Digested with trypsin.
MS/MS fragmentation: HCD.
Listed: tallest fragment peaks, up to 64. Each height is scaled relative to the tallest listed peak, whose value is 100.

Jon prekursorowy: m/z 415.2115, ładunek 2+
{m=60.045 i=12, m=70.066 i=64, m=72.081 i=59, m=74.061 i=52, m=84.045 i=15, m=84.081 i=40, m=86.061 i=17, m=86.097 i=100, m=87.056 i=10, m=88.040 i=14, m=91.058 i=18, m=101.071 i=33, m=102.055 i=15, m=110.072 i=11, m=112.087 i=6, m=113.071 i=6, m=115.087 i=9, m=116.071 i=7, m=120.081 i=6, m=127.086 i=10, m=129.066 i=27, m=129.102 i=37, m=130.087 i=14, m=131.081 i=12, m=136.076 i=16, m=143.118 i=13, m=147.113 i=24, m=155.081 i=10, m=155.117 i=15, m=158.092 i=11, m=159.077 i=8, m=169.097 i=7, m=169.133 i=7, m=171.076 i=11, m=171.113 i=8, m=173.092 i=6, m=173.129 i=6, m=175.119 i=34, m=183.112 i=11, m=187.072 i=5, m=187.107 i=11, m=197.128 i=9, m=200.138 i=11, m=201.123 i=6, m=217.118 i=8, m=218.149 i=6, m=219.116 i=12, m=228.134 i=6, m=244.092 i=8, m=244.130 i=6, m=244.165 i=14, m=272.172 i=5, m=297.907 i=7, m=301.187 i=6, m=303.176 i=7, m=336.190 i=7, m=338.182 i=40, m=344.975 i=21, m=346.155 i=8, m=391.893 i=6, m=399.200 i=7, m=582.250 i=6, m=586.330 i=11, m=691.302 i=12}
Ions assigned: -
Possible peptides: unassigned
Precursor neutral mass: 828.408 Da